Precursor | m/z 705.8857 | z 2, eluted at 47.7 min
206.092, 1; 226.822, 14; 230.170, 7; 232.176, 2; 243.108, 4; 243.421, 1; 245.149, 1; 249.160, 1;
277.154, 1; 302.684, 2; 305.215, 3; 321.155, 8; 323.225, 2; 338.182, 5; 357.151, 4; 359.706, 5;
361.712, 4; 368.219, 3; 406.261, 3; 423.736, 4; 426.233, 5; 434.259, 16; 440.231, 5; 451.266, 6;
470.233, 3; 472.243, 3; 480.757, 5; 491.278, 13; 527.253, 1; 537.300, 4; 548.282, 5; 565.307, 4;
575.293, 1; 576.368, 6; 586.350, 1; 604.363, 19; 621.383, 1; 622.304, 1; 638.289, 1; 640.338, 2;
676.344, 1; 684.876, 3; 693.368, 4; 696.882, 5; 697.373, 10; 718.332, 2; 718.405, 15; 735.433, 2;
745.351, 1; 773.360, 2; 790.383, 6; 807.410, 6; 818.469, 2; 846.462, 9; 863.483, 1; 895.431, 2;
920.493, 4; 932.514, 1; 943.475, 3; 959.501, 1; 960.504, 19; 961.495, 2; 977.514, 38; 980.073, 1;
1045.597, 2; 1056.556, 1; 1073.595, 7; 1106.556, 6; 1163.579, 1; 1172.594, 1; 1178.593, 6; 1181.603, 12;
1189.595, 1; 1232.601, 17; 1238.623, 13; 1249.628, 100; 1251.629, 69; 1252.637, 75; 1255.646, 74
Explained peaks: 977.514 y8 | 960.504 b6 | 604.363 b3 | 434.259 b1 | 718.405 b4 | 491.278 b2 | 697.373 prec-NH3^2 | 846.462 b5 | 321.155 y2-NH3 | 1073.595 b7 | 790.383 y6-NH3 | 807.410 y6 | 451.266 y3 | 576.368 a3 | 548.282 y4-NH3 | 338.182 y2 | 696.882 prec-H2O^2 | 565.307 y4 | 693.368 y5 | 920.493 y7 | 357.151 internal NQN | 406.261 a1 | 305.215 tag ion | 470.233 internal INQN | 943.475 b6-NH3 | 1045.597 a7 | 818.469 a5 | 586.350 b3-H2O | 676.344 y5-NH3 | 932.514 a6 | 1056.556 b7-NH3
Sequences that fit:
#1 [+304.2071]-EGINQNLYR | 0.99
Mods: a TMTpro tag on the N-terminus | Theoretical neutral mass: 1409.7588 Da | Error: -1.4 ppm | Explained intensity: 33% | Bonds covered: 7 of 8 | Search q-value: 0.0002 | Protein: Uncharacterized protein (Bd2680, Q6MJT8) | Location: 1274-1282

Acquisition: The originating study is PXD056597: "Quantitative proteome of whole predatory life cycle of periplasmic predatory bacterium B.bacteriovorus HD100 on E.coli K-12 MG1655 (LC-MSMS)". The sample under study is from Bdellovibrio bacteriovorus HD100. Experimental condition: strain: HD100 and K-12 MG1655; material: cell pellet; genotype: wild type; medium: Ca/HEPES buffer. The digest was prepared with trypsin. The instrument in this experiment was Orbitrap Fusion Lumos.